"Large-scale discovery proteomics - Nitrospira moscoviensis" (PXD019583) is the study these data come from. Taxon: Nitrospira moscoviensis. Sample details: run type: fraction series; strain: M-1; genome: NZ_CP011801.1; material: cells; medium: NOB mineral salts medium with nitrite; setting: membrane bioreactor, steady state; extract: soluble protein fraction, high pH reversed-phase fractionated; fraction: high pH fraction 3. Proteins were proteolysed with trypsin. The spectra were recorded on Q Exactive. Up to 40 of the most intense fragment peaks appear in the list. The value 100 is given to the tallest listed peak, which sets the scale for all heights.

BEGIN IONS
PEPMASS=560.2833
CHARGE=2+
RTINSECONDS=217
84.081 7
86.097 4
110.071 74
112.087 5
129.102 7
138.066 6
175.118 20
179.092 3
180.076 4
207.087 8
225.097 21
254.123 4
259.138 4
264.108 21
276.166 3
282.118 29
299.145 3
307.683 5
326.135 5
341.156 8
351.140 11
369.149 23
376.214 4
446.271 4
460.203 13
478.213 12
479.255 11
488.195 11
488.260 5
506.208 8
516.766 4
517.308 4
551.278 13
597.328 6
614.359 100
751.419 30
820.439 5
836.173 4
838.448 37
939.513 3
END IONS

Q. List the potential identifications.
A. SGHSHPAGLTR
Reliability: very high, 99%

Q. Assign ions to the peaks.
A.
86.097	imm L/I
110.071	imm H
112.087	imm R-NH3
175.118	y_1
207.087	int(HS-H2O)
225.097	int(HS)
254.123	a_3
259.138	y_2-NH3
264.108	b_3-H2O
276.166	y_2
282.118	b_3
307.683	y_6 2+
341.156	a_4
351.140	b_4-H2O
369.149	b_4
376.214	y_7 2+
446.271	y_4
478.213	a_5
479.255	y_9-H2O 2+
488.195	b_5-H2O
488.260	y_9 2+
506.208	b_5
516.766	y_10 2+
517.308	y_5
551.278	precursor-H2O 2+
597.328	y_6-NH3
614.359	y_6
751.419	y_7
820.439	y_8-H2O
838.448	y_8

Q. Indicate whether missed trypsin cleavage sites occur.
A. None.

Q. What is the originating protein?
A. Lipoprotein (NITMOv2_2118, A0A0K2GC55), residues 51 to 61.

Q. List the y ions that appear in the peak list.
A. y1, y2, y4, y5, y6, y7, y8, y9 and y10.

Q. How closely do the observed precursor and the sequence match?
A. Calc. m/z 560.2863, error -5.4 ppm.